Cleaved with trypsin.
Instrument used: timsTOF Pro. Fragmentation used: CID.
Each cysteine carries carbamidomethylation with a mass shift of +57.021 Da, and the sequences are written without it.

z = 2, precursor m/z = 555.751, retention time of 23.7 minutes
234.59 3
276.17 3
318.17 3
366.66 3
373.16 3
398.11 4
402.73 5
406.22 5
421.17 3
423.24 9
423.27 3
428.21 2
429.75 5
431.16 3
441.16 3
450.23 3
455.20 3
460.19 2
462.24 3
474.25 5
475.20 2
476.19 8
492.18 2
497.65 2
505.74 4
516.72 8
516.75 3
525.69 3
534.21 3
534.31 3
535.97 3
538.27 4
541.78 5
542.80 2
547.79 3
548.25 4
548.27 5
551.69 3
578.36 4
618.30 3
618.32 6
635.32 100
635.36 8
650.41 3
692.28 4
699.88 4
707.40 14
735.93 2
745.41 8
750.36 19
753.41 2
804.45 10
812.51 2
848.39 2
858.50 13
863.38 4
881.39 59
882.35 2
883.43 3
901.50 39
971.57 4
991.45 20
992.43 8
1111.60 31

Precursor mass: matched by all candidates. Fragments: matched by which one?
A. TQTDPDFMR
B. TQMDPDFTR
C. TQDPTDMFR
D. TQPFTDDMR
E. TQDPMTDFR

B
The matched b and y ions number 1 for A, 7 for B, 1 for C, 1 for D and 2 for E.

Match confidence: 99%
Matched peaks:
  276.17 y2
  423.24 y3
  538.27 y4
  635.32 y5
  750.36 y6
  881.39 y7
  476.19 b4
  406.22 y3-NH3
  618.30 y5-NH3
  863.38 y7-H2O
  991.45 y8-H2O
  992.43 y8-NH3